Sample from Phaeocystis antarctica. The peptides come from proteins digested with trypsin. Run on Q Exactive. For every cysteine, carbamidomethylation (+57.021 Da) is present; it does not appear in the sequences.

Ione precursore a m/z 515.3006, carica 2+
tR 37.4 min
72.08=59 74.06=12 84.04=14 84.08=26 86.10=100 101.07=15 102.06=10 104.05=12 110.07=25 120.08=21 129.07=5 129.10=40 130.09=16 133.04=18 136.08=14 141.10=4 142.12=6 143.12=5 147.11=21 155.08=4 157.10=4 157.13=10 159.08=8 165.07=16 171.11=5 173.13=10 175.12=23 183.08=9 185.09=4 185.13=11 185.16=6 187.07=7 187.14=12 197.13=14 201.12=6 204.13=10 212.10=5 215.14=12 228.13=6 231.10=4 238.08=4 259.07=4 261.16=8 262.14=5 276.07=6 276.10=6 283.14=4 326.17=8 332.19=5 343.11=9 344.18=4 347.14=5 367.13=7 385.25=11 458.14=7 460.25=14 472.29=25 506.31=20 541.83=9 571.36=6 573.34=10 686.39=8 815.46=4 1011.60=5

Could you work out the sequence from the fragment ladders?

The neutral mass of the precursor (m/z 515.3006, 2+) is 1028.587 Da.

y series (read from the C-terminus; start 19.018, water plus a proton):
y1 147.11: +128.09 = K
y2 204.13: +57.02 = G
y3 261.16: +57.03 = G
y4 332.19: +71.03 = A
y? 460.25: +128.06 = a mass that would fit Q, or A + G
y? 573.34: +113.09 = L/I
y? 815.46: +242.12 = a mass that would fit E + L/I, or K + N, or N + Q
From the last y ion to the intact peptide (MH+): 214.13 = a mass that would fit L/I + T

Reading from the N-terminal end, the b series starts at a proton (1.007):
b2 215.14: +214.13 = a mass that would fit L/I + T
b3 344.18: +129.04 = E

Between the cleavages of b 344.18 and y 573.34, by the precursor mass: 113.08 = L/I

Reading, N- to C-terminus: (214.13 Da)ELL(128.06 Da)AGGK (unresolved stretches are given as masses). Read L as L or I.

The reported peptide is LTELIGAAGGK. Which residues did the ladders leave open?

214.13 Da is LT, whose residues add up to 214.132.
128.06 Da is GA, whose residues add up to 128.059.
The peptide's calculated mass is 1028.587 Da.

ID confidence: 99%
Fragment assignments: 74.06 is imm(T), 84.04 is imm(E-H2O), 84.08 is imm(K-NH3), 86.10 is imm(L/I), 102.06 is imm(E), 129.10 is y1-H2O, 130.09 is y1-NH3, 147.11 is y1, 187.14 is a2, 197.13 is b2-H2O, 204.13 is y2, 215.14 is b2, 261.16 is y3, 326.17 is b3-H2O, 332.19 is y4, 344.18 is b3, 460.25 is y6, 573.34 is y7, 815.46 is y9